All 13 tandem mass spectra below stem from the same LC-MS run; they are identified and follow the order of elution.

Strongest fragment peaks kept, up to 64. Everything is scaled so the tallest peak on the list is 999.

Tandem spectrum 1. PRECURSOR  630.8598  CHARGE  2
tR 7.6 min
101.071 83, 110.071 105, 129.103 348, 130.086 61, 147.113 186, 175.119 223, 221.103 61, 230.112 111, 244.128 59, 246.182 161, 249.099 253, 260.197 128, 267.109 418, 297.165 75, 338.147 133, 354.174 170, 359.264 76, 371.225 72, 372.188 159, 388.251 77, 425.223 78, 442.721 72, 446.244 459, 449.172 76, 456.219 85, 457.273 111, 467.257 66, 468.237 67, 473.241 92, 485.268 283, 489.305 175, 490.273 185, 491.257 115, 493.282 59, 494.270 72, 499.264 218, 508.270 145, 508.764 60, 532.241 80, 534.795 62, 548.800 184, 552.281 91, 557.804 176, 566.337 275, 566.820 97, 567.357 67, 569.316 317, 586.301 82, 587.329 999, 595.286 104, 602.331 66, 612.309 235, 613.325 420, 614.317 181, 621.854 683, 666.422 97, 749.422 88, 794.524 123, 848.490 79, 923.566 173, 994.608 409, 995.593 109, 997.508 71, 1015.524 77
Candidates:
- EHAEKVAHLVK (confidence 99%)
Theoretical neutral mass: 1259.6986 Da; Precursor mass error: +5.1 ppm; Explained intensity: 44%; Protein match: Formate-dependent phosphoribosylglycinamide formyltransferase (purT, Q6M0Z5); Location: 376-386
Fragment ions:
* 147.11 = y1
* 246.18 = y2
* 359.26 = y3
* 567.36 = y5
* 666.42 = y6
* 794.52 = y7
* 923.57 = y8
* 994.61 = y9
* 566.34 = y10^2
* 267.11 = b2
* 338.15 = b3
* 595.29 = b5
* 1015.52 = b9
* 508.27 = b9^2
* 557.80 = b10^2
* 129.10 = y1-H2O
* 130.09 = y1-NH3
* 249.10 = b2-H2O
* 449.17 = b4-H2O
* 442.72 = b8-H2O^2
* 997.51 = b9-H2O
* 499.26 = b9-H2O^2
* 548.80 = b10-H2O^2
* 621.85 = p-H2O^2
* 110.07 = Imm-H

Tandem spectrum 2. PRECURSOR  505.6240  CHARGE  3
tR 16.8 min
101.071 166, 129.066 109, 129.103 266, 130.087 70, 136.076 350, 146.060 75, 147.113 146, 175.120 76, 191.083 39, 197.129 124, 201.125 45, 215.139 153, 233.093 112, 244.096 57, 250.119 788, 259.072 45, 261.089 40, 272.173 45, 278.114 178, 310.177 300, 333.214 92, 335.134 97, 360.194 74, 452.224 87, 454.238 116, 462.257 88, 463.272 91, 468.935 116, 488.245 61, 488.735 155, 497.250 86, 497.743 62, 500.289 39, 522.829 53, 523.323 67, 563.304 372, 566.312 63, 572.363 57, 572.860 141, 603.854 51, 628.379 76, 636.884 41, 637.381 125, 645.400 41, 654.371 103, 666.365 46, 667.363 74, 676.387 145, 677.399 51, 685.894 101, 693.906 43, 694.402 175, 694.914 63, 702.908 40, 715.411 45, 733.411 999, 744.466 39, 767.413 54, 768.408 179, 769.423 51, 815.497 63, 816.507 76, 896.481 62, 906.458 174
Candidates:
- GANEVTKAVEKGIAK (confidence 90%)
Theoretical neutral mass: 1513.8464 Da; Precursor mass error: +2.5 ppm; Explained intensity: 15%; Protein match: Large ribosomal subunit protein eL8 (rpl7ae, P62426); Location: 30-44
Fragment ions:
* 147.11 = y1
* 645.40 = y6
* 744.47 = y7
* 815.50 = y8
* 522.83 = y10^2
* 572.36 = y11^2
* 636.88 = y12^2
* 693.91 = y13^2
* 129.07 = b2
* 129.10 = y1-H2O
* 130.09 = y1-NH3
* 201.13 = y2-NH3
* 628.38 = y6-NH3
* 101.07 = a2

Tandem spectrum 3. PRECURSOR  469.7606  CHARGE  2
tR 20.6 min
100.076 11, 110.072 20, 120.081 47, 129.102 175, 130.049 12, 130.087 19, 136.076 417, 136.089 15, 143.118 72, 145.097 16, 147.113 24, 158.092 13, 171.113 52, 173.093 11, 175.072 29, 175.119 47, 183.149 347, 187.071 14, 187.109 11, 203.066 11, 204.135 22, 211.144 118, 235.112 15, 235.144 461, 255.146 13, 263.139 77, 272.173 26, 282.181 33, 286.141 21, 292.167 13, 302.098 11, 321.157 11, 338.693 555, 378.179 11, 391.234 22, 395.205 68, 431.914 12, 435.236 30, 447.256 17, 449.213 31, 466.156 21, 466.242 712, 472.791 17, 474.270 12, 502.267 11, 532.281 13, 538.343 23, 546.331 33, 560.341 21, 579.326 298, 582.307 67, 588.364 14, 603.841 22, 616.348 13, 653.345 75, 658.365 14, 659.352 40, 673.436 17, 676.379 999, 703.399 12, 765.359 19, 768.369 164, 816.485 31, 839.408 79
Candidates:
- YVPIAGYR (confidence 99%)
Theoretical neutral mass: 937.5022 Da; Precursor mass error: +4.8 ppm; Explained intensity: 75%; Protein match: Phosphoesterase, RecJ-like:RNA binding S1:OB-fold nucleic acid binding domain Related protein (MMP1314, Q6LXN5); Location: 199-206
Fragment ions:
* 175.12 = y1
* 395.21 = y3
* 466.24 = y4
* 579.33 = y5
* 676.38 = y6
* 338.69 = y6^2
* 263.14 = b2
* 158.09 = y1-NH3
* 321.16 = y2-NH3
* 378.18 = y3-NH3
* 449.21 = y4-NH3
* 659.35 = y6-NH3
* 235.14 = a2
* 183.15 = int(PI-CO)
* 211.14 = int(PI)
* 282.18 = int(PIA)
* 502.27 = int(PIAGY)
* 136.08 = Imm-Y

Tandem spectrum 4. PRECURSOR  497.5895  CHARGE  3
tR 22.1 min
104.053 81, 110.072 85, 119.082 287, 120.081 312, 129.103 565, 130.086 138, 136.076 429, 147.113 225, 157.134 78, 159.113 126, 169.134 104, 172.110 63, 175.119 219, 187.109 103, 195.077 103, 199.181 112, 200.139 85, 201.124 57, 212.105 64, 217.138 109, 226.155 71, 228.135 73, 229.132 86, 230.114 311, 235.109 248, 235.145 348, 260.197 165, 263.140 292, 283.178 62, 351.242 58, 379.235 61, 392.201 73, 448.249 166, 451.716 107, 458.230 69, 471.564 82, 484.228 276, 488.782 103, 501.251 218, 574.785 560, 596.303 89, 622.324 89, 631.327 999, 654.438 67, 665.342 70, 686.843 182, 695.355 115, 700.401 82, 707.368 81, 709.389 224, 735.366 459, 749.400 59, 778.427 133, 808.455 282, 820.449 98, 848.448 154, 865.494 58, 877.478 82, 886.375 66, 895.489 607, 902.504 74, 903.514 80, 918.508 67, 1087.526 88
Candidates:
- TQLFVFRDHGDR (confidence 99%)
Theoretical neutral mass: 1489.7426 Da; Precursor mass error: +2.7 ppm; Explained intensity: 32%; Protein match: Histidine--tRNA ligase (hisS, P60921); Location: 59-70
Fragment ions:
* 175.12 = y1
* 484.23 = y4
* 451.72 = y7^2
* 501.25 = y8^2
* 574.79 = y9^2
* 631.33 = y10^2
* 695.36 = y11^2
* 230.11 = b2
* 622.32 = y10-H2O^2
* 686.84 = y11-NH3^2
* 212.11 = b2-H2O
* 110.07 = Imm-H
* 120.08 = Imm-F

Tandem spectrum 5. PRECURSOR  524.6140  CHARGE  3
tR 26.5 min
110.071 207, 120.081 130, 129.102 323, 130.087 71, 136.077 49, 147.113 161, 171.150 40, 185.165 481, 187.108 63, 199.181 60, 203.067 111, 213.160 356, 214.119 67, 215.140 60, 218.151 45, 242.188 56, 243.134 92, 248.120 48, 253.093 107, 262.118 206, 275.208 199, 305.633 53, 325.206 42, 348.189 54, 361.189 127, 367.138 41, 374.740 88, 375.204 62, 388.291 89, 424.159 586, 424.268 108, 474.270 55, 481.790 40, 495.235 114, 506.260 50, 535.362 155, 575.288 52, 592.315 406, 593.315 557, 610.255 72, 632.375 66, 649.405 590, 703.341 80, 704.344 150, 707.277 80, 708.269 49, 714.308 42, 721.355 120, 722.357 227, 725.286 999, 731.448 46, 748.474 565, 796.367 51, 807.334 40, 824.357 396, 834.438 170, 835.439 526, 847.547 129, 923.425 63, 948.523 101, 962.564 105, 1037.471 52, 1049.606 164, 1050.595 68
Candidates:
- HDNGVSDVVNFIKK (confidence 99%)
Theoretical neutral mass: 1570.8104 Da; Precursor mass error: +6.2 ppm; Explained intensity: 61%; Protein match: ATP/GTP-binding site motif A (P-loop):HypB/UreG, nucleotide-binding:Hydrogenase accessory protein HypB (MMP1520, Q6LX33); Location: 202-215
Fragment ions:
* 147.11 = y1
* 275.21 = y2
* 388.29 = y3
* 535.36 = y4
* 649.41 = y5
* 325.21 = y5^2
* 748.47 = y6
* 374.74 = y6^2
* 847.55 = y7
* 962.56 = y8
* 481.79 = y8^2
* 1049.61 = y9
* 253.09 = b2
* 367.14 = b3
* 424.16 = b4
* 262.12 = b5^2
* 610.26 = b6
* 305.63 = b6^2
* 725.29 = b7
* 824.36 = b8
* 923.43 = b9
* 1037.47 = b10
* 129.10 = y1-H2O
* 130.09 = y1-NH3
* 632.38 = y5-NH3
* 731.45 = y6-NH3
* 707.28 = b7-H2O
* 708.27 = b7-NH3
* 807.33 = b8-NH3
* 187.11 = int(VS)
* 203.07 = int(SD)
* 214.12 = int(VN)
* 242.19 = int(IK)
* 361.19 = int(VNF)
* 375.20 = int(NFI)
* 474.27 = int(VNFI)
* 110.07 = Imm-H
* 120.08 = Imm-F

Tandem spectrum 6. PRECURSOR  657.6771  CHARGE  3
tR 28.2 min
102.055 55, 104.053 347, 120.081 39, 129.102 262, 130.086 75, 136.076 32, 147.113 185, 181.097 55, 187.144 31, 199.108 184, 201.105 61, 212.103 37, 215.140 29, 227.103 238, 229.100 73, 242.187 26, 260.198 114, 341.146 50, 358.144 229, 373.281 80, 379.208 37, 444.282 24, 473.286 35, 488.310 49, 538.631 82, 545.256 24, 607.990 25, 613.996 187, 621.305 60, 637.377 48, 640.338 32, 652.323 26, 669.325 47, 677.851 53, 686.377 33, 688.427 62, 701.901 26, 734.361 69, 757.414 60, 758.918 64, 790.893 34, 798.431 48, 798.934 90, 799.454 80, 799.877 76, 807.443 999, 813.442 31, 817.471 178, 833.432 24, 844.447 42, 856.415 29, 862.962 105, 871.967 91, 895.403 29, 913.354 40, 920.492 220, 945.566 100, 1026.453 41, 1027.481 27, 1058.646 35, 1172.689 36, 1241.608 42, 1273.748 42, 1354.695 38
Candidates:
- MPEPNETNLKETVDIIK (confidence 99%)
Theoretical neutral mass: 1970.0030 Da; Precursor mass error: +3.3 ppm; Explained intensity: 84%; Protein match: Phosphoglucosamine mutase (glmM, Q6LYB4); Location: 200-216
Fragment ions:
* 147.11 = y1
* 260.20 = y2
* 373.28 = y3
* 187.14 = y3^2
* 488.31 = y4
* 688.43 = y6
* 817.47 = y7
* 945.57 = y8
* 473.29 = y8^2
* 1058.65 = y9
* 1172.69 = y10
* 1273.75 = y11
* 637.38 = y11^2
* 701.90 = y12^2
* 758.92 = y13^2
* 807.44 = y14^2
* 538.63 = y14^3
* 871.97 = y15^2
* 920.49 = y16^2
* 614.00 = y16^3
* 229.10 = b2
* 358.14 = b3
* 1026.45 = b9
* 799.88 = b14^2
* 856.42 = b15^2
* 129.10 = y1-H2O
* 130.09 = y1-NH3
* 242.19 = y2-H2O
* 799.45 = y7-H2O
* 798.43 = y14-H2O^2
* 798.93 = y14-NH3^2
* 862.96 = y15-H2O^2
* 201.11 = a2
* 199.11 = int(PE-CO)
* 212.10 = int(PN)
* 227.10 = int(PE)
* 341.15 = int(EPN)
* 669.33 = int(PNETNL)
* 102.06 = Imm-E
* 104.05 = Imm-M

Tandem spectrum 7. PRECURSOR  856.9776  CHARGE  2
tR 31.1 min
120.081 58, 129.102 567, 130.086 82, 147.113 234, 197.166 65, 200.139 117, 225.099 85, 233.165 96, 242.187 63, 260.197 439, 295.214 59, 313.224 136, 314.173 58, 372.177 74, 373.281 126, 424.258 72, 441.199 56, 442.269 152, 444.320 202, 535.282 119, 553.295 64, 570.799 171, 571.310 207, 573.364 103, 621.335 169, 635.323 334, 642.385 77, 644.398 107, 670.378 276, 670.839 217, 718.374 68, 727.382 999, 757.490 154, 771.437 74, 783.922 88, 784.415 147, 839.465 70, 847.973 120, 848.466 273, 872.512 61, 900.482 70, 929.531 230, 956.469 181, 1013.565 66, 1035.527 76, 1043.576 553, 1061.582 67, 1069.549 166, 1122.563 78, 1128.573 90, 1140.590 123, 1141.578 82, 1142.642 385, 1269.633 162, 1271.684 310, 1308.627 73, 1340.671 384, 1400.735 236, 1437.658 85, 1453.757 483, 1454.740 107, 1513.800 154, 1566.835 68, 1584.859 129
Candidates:
- KALEEVNGDLAEAILK (confidence 99%)
Theoretical neutral mass: 1711.9356 Da; Precursor mass error: +2.9 ppm; Explained intensity: 87%; Protein match: Nascent polypeptide-associated complex protein (nac, Q6M0I0); Location: 108-123
Fragment ions:
* 147.11 = y1
* 260.20 = y2
* 373.28 = y3
* 444.32 = y4
* 573.36 = y5
* 644.40 = y6
* 757.49 = y7
* 872.51 = y8
* 929.53 = y9
* 1043.58 = y10
* 1142.64 = y11
* 1271.68 = y12
* 1400.74 = y13
* 1513.80 = y14
* 1584.86 = y15
* 200.14 = b2
* 313.22 = b3
* 442.27 = b4
* 571.31 = b5
* 670.38 = b6
* 784.42 = b7
* 956.47 = b9
* 1069.55 = b10
* 535.28 = b10^2
* 1140.59 = b11
* 570.80 = b11^2
* 1269.63 = b12
* 635.32 = b12^2
* 1340.67 = b13
* 670.84 = b13^2
* 1453.76 = b14
* 727.38 = b14^2
* 1566.84 = b15
* 783.92 = b15^2
* 129.10 = y1-H2O
* 130.09 = y1-NH3
* 242.19 = y2-H2O
* 295.21 = b3-H2O
* 424.26 = b4-H2O
* 553.30 = b5-H2O
* 718.37 = b14-H2O^2
* 642.39 = a6
* 847.97 = p-H2O^2
* 848.47 = p-NH3^2
* 314.17 = int(ALE)
* 372.18 = int(LEE)

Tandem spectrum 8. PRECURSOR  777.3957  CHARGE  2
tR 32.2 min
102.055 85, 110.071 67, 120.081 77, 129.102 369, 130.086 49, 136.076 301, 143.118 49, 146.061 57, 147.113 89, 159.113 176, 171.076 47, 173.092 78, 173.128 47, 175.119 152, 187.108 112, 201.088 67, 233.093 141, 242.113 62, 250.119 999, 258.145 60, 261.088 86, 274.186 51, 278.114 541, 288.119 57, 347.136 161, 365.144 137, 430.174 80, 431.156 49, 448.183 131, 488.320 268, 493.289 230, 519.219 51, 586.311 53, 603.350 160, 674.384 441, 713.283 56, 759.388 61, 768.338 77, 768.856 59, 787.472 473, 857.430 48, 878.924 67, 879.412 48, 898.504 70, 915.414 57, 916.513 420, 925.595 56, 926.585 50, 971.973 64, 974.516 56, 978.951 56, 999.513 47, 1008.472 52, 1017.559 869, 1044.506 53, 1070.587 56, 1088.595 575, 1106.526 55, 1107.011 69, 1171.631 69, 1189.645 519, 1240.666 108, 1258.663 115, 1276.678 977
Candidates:
- NYSTATELADTLVR (confidence 99%)
Theoretical neutral mass: 1552.7733 Da; Precursor mass error: +2.3 ppm; Explained intensity: 72%; Protein match: Argininosuccinate lyase (argH, O74026); Location: 363-376
Fragment ions:
* 175.12 = y1
* 274.19 = y2
* 488.32 = y4
* 603.35 = y5
* 674.38 = y6
* 787.47 = y7
* 916.51 = y8
* 1017.56 = y9
* 1088.60 = y10
* 1189.65 = y11
* 1276.68 = y12
* 278.11 = b2
* 365.14 = b3
* 898.50 = y8-H2O
* 1070.59 = y10-H2O
* 1171.63 = y11-H2O
* 1258.66 = y12-H2O
* 261.09 = b2-NH3
* 347.14 = b3-H2O
* 448.18 = b4-H2O
* 519.22 = b5-H2O
* 250.12 = a2
* 173.09 = int(TA)
* 288.12 = int(ADT)
* 102.06 = Imm-E
* 136.08 = Imm-Y

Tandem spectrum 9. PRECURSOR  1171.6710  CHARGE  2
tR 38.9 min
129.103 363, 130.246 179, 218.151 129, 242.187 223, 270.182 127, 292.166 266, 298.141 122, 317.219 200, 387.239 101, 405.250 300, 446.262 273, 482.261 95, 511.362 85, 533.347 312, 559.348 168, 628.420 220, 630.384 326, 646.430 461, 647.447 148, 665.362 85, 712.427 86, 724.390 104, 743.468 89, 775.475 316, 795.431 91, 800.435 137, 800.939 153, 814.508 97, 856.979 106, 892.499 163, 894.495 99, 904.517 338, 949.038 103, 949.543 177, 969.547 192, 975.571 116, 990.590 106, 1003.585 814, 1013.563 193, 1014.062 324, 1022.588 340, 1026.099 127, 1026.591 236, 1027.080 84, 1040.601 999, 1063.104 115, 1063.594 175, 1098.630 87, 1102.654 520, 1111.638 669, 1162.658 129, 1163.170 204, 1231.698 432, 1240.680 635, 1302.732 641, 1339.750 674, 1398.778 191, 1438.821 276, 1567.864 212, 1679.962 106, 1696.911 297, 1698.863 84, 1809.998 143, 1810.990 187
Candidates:
- YKLKIEEVVEAPEAIALEVAK (confidence 99%)
Theoretical neutral mass: 2341.3145 Da; Precursor mass error: +5.5 ppm; Explained intensity: 85%; Protein match: peptidylprolyl isomerase (slyD, Q6LZQ2); Location: 140-160
Fragment ions:
* 218.15 = y2
* 317.22 = y3
* 446.26 = y4
* 559.35 = y5
* 630.38 = y6
* 743.47 = y7
* 814.51 = y8
* 1040.60 = y10
* 1111.64 = y11
* 1240.68 = y12
* 1339.75 = y13
* 1438.82 = y14
* 1567.86 = y15
* 1696.91 = y16
* 1810.00 = y17
* 969.55 = y18^2
* 292.17 = b2
* 405.25 = b3
* 533.35 = b4
* 646.43 = b5
* 775.48 = b6
* 904.52 = b7
* 1003.59 = b8
* 1102.65 = b9
* 1231.70 = b10
* 1302.73 = b11
* 800.44 = b14^2
* 856.98 = b15^2
* 892.50 = b16^2
* 949.04 = b17^2
* 1013.56 = b18^2
* 1063.10 = b19^2
* 129.10 = y1-H2O
* 1022.59 = y10-H2O
* 387.24 = b3-H2O
* 628.42 = b5-H2O
* 1162.66 = p-H2O^2
* 242.19 = int(KL)
* 298.14 = int(EAP)
* 482.26 = int(PEAIA)
* 800.94 = b14^2 13C
* 949.54 = b17^2 13C
* 1014.06 = b18^2 13C
* 1163.17 = p-H2O^2 13C
* 1810.99 = y17 13C

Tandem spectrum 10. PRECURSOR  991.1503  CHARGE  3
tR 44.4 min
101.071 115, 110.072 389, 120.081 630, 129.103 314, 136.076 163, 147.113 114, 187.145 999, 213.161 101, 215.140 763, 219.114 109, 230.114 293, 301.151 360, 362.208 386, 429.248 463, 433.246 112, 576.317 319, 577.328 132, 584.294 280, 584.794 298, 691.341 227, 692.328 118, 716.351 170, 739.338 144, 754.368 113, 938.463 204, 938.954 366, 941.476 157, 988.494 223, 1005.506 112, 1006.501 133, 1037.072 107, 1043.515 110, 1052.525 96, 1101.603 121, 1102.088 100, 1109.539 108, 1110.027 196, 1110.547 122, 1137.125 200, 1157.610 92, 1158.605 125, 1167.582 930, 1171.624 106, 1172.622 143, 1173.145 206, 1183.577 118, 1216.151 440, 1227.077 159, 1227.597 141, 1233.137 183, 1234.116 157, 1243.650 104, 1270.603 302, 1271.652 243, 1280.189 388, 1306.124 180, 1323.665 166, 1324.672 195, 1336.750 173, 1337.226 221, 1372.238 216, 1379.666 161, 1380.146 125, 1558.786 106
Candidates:
- TLFASSFDQVGNFSFGVPEHIDFPGQK (confidence 90%)
Theoretical neutral mass: 2970.4188 Da; Precursor mass error: +3.4 ppm; Explained intensity: 52%; Protein match: Large ribosomal subunit protein uL5 (rpl5, Q6LXE0); Location: 96-122
Fragment ions:
* 147.11 = y1
* 429.25 = y4
* 576.32 = y5
* 691.34 = y6
* 941.48 = y8
* 1167.58 = y10
* 584.29 = y10^2
* 1323.67 = y12
* 938.46 = y17^2
* 1109.54 = y20^2
* 215.14 = b2
* 362.21 = b3
* 433.25 = b4
* 754.37 = b7
* 129.10 = y1-H2O
* 1052.53 = y9-H2O
* 1043.52 = y19-NH3^2
* 187.15 = a2
* 219.11 = int(FA)
* 739.34 = int(PEHIDF)
* 101.07 = Imm-Q
* 110.07 = Imm-H
* 120.08 = Imm-F
* 584.79 = y10^2 13C
* 1324.67 = y12 13C

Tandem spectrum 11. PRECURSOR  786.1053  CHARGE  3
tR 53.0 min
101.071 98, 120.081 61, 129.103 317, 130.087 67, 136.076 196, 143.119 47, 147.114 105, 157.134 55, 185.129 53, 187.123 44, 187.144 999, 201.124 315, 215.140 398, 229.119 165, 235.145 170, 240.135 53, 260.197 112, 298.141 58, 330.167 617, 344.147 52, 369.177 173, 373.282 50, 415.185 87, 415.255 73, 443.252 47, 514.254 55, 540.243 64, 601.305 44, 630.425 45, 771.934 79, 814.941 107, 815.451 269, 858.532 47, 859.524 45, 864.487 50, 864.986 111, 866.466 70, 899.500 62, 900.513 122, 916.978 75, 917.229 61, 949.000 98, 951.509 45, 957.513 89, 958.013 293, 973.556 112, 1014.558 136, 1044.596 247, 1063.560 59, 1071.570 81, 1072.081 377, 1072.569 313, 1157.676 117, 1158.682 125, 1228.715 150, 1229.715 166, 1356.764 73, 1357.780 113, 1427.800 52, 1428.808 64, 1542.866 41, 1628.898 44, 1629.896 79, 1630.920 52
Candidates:
- TLDLSVVSNAQAIADEVEKILK (confidence 99%)
Theoretical neutral mass: 2355.2897 Da; Precursor mass error: +1.9 ppm; Explained intensity: 62%; Protein match: Methyl-coenzyme M reductase subunit beta (HNP87_000171, A0A7J9NHD9); Location: 73-94
Fragment ions:
* 147.11 = y1
* 260.20 = y2
* 373.28 = y3
* 187.14 = y3^2
* 630.43 = y5
* 858.53 = y7
* 973.56 = y8
* 1044.60 = y9
* 1157.68 = y10
* 1228.72 = y11
* 1356.76 = y12
* 1427.80 = y13
* 1628.90 = y15
* 814.94 = y15^2
* 864.49 = y16^2
* 215.14 = b2
* 330.17 = b3
* 443.25 = b4
* 815.45 = b8
* 129.10 = y1-H2O
* 130.09 = y1-NH3
* 415.26 = a4
* 157.13 = int(AI-CO)
* 185.13 = int(AI)
* 201.12 = int(LS)
* 229.12 = int(LD)
* 344.15 = int(DEV)
* 415.19 = int(ADEV)
* 101.07 = Imm-Q
* 1158.68 = y10 13C
* 1229.72 = y11 13C
* 1428.81 = y13 13C
* 1629.90 = y15 13C

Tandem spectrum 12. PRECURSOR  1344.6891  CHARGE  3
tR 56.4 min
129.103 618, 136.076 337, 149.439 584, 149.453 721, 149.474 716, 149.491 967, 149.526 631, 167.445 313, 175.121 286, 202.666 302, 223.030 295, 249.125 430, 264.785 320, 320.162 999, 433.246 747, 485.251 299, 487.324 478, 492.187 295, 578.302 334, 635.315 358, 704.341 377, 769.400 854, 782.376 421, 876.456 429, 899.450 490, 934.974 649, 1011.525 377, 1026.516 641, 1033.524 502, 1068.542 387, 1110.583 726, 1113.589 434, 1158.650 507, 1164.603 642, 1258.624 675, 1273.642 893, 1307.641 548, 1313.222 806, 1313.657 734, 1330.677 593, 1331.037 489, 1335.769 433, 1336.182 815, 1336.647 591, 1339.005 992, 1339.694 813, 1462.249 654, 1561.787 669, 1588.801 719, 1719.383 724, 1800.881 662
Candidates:
- TFALYGEKTVAENIMEALTAAGYEGKDATEWALNLIK (confidence 90%)
Theoretical neutral mass: 4031.0238 Da; Precursor mass error: +5.4 ppm; Explained intensity: 44%; Protein match: Methyl coenzyme M reductase, component A2 (atwA, Q6LZK7); Location: 119-155
Fragment ions:
* 487.32 = y4
* 1158.65 = y10
* 1561.79 = y29^2
* 249.13 = b2
* 320.16 = b3
* 433.25 = b4
* 782.38 = b7
* 1011.53 = b9
* 1110.58 = b10
* 769.40 = b14^2
* 899.45 = b16^2
* 934.97 = b17^2
* 129.10 = y1-H2O
* 578.30 = b5-H2O
* 635.32 = b6-H2O
* 1164.60 = b11-NH3
* 704.34 = b13-NH3^2
* 1033.52 = b19-NH3^2
* 1068.54 = b20-H2O^2
* 1307.64 = b25-NH3^2
* 1339.01 = p-NH3^3
* 485.25 = int(WALN)
* 136.08 = Imm-Y

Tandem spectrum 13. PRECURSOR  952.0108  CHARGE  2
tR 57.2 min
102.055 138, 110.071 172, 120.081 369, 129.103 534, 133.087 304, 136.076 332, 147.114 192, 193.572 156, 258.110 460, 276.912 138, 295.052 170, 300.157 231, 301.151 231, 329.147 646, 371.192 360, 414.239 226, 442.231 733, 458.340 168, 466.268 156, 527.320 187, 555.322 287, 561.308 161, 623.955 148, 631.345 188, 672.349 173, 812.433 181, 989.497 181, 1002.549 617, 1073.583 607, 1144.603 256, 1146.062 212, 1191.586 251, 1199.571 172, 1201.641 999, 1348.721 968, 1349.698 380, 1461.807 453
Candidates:
- AADAILFGAAGETAADVIVK (confidence 99%)
Theoretical neutral mass: 1902.0098 Da; Precursor mass error: -1.5 ppm; Explained intensity: 73%; Protein match: 3-isopropylmalate dehydrogenase (leuB, Q6LZT4); Location: 60-79
Fragment ions:
* 147.11 = y1
* 458.34 = y4
* 1002.55 = y10
* 1073.58 = y11
* 1144.60 = y12
* 1201.64 = y13
* 1348.72 = y14
* 1461.81 = y15
* 258.11 = b3
* 329.15 = b4
* 442.23 = b5
* 555.32 = b6
* 129.10 = y1-H2O
* 812.43 = b9-H2O
* 301.15 = a4
* 414.24 = a5
* 527.32 = a6
* 300.16 = int(DAI)
* 371.19 = int(ADAI)
* 102.06 = Imm-E
* 120.08 = Imm-F

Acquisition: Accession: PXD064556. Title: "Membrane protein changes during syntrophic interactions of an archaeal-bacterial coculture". Species listed for the study: Nitratidesulfovibrio vulgaris str. Hildenborough and Methanococcus maripaludis S2. Conditions of this sample: treatment: monoculture; material: whole cells; medium: CCMA medium, anaerobic, 37 °C; time: stationary phase. Protein digestion was performed with trypsin. Fragmentation was carried out by HCD, with Orbitrap Exploris 480 as the instrument.